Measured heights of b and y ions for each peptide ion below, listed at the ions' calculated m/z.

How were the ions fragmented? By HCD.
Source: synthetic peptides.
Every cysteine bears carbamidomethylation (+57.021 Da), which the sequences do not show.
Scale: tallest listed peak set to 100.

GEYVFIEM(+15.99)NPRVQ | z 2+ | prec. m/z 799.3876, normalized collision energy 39
147.076 [8.70%] [y1]; 187.071 [63.04%] [b2]; 246.145 [7.61%] [y2]; 350.135 [100.00%] [b3]; 402.246 [7.61%] [y3]
449.203 [10.87%] [b4]; 499.299 [75.00%] [y4]; 613.342 [33.69%] [y5]; 760.377 [17.40%] [y6]; 889.420 [26.10%] [y7]
1002.504 [16.31%] [y8]; 1149.572 [16.31%] [y9]; 1248.641 [1.09%] [y10]

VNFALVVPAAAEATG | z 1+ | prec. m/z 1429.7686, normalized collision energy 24
432.224 [2.00%] [b4]; 545.308 [13.00%] [b5]; 644.377 [45.00%] [b6]; 687.331 [100.00%] [y8]; 743.445 [46.00%] [b7]
786.399 [26.00%] [y9]; 840.498 [2.00%] [b8]; 885.468 [4.00%] [y10]; 911.535 [4.00%] [b9]; 982.572 [14.00%] [b10]
998.552 [3.00%] [y11]; 1053.609 [11.00%] [b11]; 1182.652 [10.00%] [b12]; 1253.689 [14.00%] [b13]; 1354.737 [11.00%] [b14]

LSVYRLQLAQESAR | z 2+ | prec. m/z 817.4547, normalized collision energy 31
175.119 [100.00%] [y1]; 333.188 [75.00%] [y3]; 619.356 [25.00%] [b5]; 661.326 [50.00%] [y6]; 774.410 [50.00%] [y7]
902.469 [50.00%] [y8]; 1015.553 [50.00%] [y9]; 1301.721 [50.00%] [b11]

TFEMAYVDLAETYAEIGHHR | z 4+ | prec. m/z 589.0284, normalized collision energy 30
175.119 [50.73%] [y1]; 249.123 [33.33%] [b2]; 312.178 [27.54%] [y2]; 378.166 [26.10%] [b3]; 410.215 [11.60%] [y7++]
449.237 [7.24%] [y3]; 506.258 [49.27%] [y4]; 509.206 [10.14%] [b4]; 542.270 [53.61%] [y9++]; 580.244 [31.88%] [b5]
606.791 [47.83%] [y10++]; 619.342 [40.58%] [y5]; 642.310 [100.00%] [y11++]; 698.852 [34.79%] [y12++]; 743.307 [27.54%] [b6]
748.385 [65.23%] [y6]; 756.365 [71.00%] [y13++]; 819.422 [49.27%] [y7]; 957.402 [10.14%] [b8]; 982.485 [36.23%] [y8]
1083.533 [11.60%] [y9]

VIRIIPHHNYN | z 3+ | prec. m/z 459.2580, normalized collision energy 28
133.061 [48.00%] [y1]; 213.160 [1.00%] [b2]; 241.676 [3.00%] [b4++]; 296.124 [5.00%] [y2]; 298.218 [4.00%] [b5++]
346.745 [1.00%] [b6++]; 369.261 [5.00%] [b3]; 391.172 [4.00%] [y6++]; 482.345 [17.00%] [b4]; 483.803 [21.00%] [b8++]
540.825 [100.00%] [b9++]; 547.226 [2.00%] [y4]; 595.429 [18.01%] [b5]; 622.357 [32.01%] [b10++]; 638.849 [1.00%] [y10++]
684.285 [2.00%] [y5]; 781.338 [5.00%] [y6]; 829.541 [14.00%] [b7]

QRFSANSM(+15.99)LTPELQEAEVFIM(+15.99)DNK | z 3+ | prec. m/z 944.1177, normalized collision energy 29
261.156 [13.33%] [y2]; 376.183 [12.00%] [y3]; 396.193 [10.67%] [b7++]; 432.235 [9.33%] [b3]; 469.711 [14.66%] [b8++]
519.267 [10.67%] [b4]; 523.218 [34.67%] [y4]; 576.777 [25.34%] [b10++]; 590.305 [8.00%] [b5]; 636.302 [33.33%] [y5]
704.347 [24.00%] [b6]; 746.367 [9.33%] [b13++]; 783.371 [34.67%] [y6]; 791.379 [12.00%] [b7]; 839.903 [16.00%] [y14++]
874.917 [8.00%] [b15++]; 882.439 [37.33%] [y7]; 938.415 [48.00%] [b8]; 974.957 [10.67%] [b17++]; 1011.482 [25.34%] [y8]
1051.499 [20.00%] [b9]; 1082.519 [29.32%] [y9]; 1152.547 [100.00%] [b10]; 1154.568 [18.66%] [b20++]; 1211.561 [33.33%] [y10]
1339.620 [10.67%] [y11]; 1452.704 [10.67%] [y12]; 1678.799 [22.67%] [y14]

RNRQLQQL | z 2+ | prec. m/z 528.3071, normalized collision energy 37
260.160 [30.76%] [y2]; 271.151 [15.38%] [b2]; 278.159 [42.31%] [b4++]; 334.701 [40.38%] [b5++]; 398.730 [100.00%] [b6++]
427.252 [53.86%] [b3]; 462.760 [50.00%] [b7++]; 555.311 [9.61%] [b4]; 668.395 [21.15%] [b5]; 785.463 [21.15%] [y6]
796.454 [15.38%] [b6]; 899.506 [42.31%] [y7]

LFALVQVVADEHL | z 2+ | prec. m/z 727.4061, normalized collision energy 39
132.102 [2.00%] [y1]; 261.160 [100.00%] [b2]; 269.161 [54.00%] [y2]; 332.197 [87.01%] [b3]; 398.203 [17.00%] [y3]
445.281 [6.00%] [b4]; 513.230 [13.00%] [y4]; 544.349 [2.00%] [b5]; 584.267 [22.00%] [y5]; 683.336 [20.00%] [y6]
782.404 [10.00%] [y7]; 910.463 [5.00%] [y8]; 1009.531 [8.00%] [y9]; 1122.615 [2.00%] [y10]; 1193.652 [2.00%] [y11]

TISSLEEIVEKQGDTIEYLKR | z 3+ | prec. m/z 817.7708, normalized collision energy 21
215.139 [28.56%] [b2]; 975.513 [28.56%] [y16++]; 1119.087 [100.00%] [y19++]

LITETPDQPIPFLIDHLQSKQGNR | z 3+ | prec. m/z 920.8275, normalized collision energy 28
175.119 [7.93%] [y1]; 227.175 [31.74%] [b2]; 328.223 [12.70%] [b3]; 346.183 [6.35%] [y3]; 409.217 [3.17%] [y7++]
457.266 [7.93%] [b4]; 474.242 [4.76%] [y4]; 534.289 [6.35%] [y9++]; 558.313 [12.70%] [b5]; 689.369 [7.93%] [y6]
817.427 [11.11%] [y7]; 826.947 [65.09%] [y14++]; 883.489 [4.76%] [y15++]; 930.512 [7.93%] [y8]; 932.015 [69.82%] [y16++]
996.045 [11.11%] [y17++]; 1053.558 [11.11%] [y18++]; 1067.570 [28.56%] [y9]; 1102.085 [100.00%] [y19++]; 1152.608 [20.63%] [y20++]
1182.597 [14.28%] [y10]; 1208.150 [3.17%] [b21++]; 1217.130 [7.93%] [y21++]; 1267.654 [22.22%] [y22++]; 1295.682 [9.52%] [y11]
1408.766 [4.76%] [y12]; 1652.887 [26.98%] [y14]; 1863.024 [3.17%] [y16]

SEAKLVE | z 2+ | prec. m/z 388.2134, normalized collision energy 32
148.060 [100.00%] [y1]; 217.082 [66.99%] [b2]; 247.129 [21.00%] [y2]; 288.119 [16.00%] [b3]; 360.213 [8.00%] [y3]
416.214 [13.00%] [b4]; 488.308 [18.01%] [y4]; 529.298 [41.99%] [b5]; 559.345 [46.00%] [y5]; 628.366 [7.00%] [b6]

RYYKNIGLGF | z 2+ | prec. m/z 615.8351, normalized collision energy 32
166.086 [50.98%] [y1]; 223.108 [100.00%] [y2]; 320.172 [11.00%] [b2]; 336.192 [14.00%] [y3]; 363.190 [17.00%] [b5++]
393.213 [8.00%] [y4]; 419.732 [23.00%] [b6++]; 448.243 [32.01%] [b7++]; 456.253 [2.00%] [y8++]; 483.235 [35.01%] [b3]
504.785 [27.00%] [b8++]; 506.297 [7.00%] [y5]; 533.296 [14.00%] [b9++]; 611.330 [42.99%] [b4]; 620.340 [2.00%] [y6]
725.373 [41.99%] [b5]; 748.435 [2.00%] [y7]; 838.457 [28.00%] [b6]; 895.478 [56.01%] [b7]; 1008.562 [12.00%] [b8]
1065.584 [5.00%] [b9]

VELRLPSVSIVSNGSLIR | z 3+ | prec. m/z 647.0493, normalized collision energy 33
175.119 [14.00%] [y1]; 229.118 [11.00%] [b2]; 288.203 [4.00%] [y2]; 342.202 [2.00%] [b3]; 398.240 [4.00%] [b7++]
401.287 [3.00%] [y3]; 423.246 [2.00%] [y8++]; 447.774 [3.00%] [b8++]; 488.319 [4.00%] [y4]; 491.290 [11.00%] [b9++]
498.303 [3.00%] [b4]; 545.341 [25.00%] [y5]; 547.832 [3.00%] [b10++]; 597.366 [1.00%] [b11++]; 611.388 [7.00%] [b5]
659.383 [32.01%] [y6]; 746.416 [100.00%] [y7]; 795.472 [14.00%] [b7]; 799.473 [1.00%] [y15++]; 845.484 [62.99%] [y8]
856.015 [7.00%] [y16++]; 894.541 [14.00%] [b8]; 920.536 [3.00%] [y17++]; 958.568 [7.00%] [y9]; 981.573 [38.99%] [b9]
1045.600 [9.00%] [y10]; 1094.657 [25.00%] [b10]; 1193.725 [3.00%] [b11]

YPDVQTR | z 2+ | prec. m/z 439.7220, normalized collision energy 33
175.119 [28.00%] [y1]; 261.123 [3.00%] [b2]; 276.167 [6.00%] [y2]; 358.190 [79.00%] [y6++]; 404.225 [16.00%] [y3]
503.294 [52.00%] [y4]; 618.321 [100.00%] [y5]; 715.373 [64.01%] [y6]